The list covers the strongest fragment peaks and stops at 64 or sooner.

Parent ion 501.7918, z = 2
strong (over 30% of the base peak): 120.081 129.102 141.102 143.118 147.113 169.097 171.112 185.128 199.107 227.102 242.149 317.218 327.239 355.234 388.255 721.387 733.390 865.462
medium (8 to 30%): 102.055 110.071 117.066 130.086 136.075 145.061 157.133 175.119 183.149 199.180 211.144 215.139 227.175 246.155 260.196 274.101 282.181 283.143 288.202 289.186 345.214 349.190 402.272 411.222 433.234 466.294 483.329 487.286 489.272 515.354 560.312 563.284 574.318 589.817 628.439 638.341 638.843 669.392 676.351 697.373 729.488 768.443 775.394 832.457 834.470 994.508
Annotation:
* 147.11 = y1 +K
* 289.19 = y3 +AA
* 402.27 = y4 +I
* 515.35 = y5 +L
* 628.44 = y6 +L
* 729.49 = y7 +T
* 145.06 = b2 +SG
* 274.10 = b3 +E
* 129.10 = y1-H2O
* 130.09 = y1-NH3
* 117.07 = a2
* 102.06 = imm(E)
Possible identities: {"SGETLLIAAK": 0.90}
PTMs: none
Mass error: -6.6 ppm
Matched intensity: 17%
Cleavages seen: 7 of 9
Measured neutral mass: 1001.569 Da
Order not fixed by the main ion series: S1-G2
Likely co-fragmented peptide: APIFSPSVGK/2 at m/z 501.78, with b2 169.10, b3 282.18, y5 487.29, y6 574.32, y7 721.39, y8 834.47

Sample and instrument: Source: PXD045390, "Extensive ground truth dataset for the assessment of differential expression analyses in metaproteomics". Protein cleavage by trypsin. Instrument and fragmentation method: Orbitrap Exploris 480, HCD.